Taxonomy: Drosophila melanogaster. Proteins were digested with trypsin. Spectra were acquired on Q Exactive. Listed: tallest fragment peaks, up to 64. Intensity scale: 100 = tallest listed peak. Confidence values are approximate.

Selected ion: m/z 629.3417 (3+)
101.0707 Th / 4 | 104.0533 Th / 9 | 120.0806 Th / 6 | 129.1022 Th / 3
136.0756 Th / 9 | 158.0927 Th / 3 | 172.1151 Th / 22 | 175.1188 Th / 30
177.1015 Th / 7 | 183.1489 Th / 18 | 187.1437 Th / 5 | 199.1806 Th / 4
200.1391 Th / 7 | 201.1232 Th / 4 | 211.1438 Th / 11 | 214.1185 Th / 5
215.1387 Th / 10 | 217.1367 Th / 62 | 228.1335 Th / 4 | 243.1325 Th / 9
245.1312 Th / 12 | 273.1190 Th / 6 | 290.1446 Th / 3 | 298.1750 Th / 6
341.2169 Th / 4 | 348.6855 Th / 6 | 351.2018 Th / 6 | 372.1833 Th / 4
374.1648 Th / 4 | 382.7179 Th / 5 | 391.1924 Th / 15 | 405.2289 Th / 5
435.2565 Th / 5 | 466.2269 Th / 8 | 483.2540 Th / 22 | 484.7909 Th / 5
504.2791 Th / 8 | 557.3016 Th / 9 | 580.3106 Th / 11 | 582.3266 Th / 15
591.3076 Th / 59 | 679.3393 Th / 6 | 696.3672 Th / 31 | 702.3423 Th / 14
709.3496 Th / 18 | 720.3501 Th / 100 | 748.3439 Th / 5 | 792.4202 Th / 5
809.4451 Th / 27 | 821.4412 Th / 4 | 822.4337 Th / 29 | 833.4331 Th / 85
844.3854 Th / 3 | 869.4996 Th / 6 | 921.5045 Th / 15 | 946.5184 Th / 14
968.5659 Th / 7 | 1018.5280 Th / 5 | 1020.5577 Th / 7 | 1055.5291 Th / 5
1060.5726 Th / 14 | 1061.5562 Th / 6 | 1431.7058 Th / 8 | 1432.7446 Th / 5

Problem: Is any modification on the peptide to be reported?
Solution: Modifications to report: none.

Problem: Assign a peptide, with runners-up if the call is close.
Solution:
1. MIPISANVNIIESLTDR - 99%

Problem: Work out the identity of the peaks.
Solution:
104.05 immonium M
158.09 y1-NH3
175.12 y1
183.15 internal-IP-CO
187.14 internal-LT-CO
200.14 internal-NI-CO
201.12 internal-IS
211.14 internal-IP
214.12 internal-NV
215.14 internal-LT
217.14 a2
228.13 internal-NI
243.13 internal-IE
245.13 b2
273.12 y2-NH3
290.14 y2
298.18 internal-PIS
341.22 internal-NII
374.16 y3-NH3
391.19 y3
483.25 internal-PISAN
504.28 y4
582.33 internal-PISANV
591.31 y5
702.34 y6-H2O
720.35 y6
821.44 y15 2+
833.43 y7
946.52 y8

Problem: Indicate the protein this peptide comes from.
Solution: Male fertility factor kl3 (kl-3, A8Y5B7), residues 3517 to 3533.

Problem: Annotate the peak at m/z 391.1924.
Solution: m/z 391.1924 represents y3, namely the last 3 residues (TDR), charge 1+.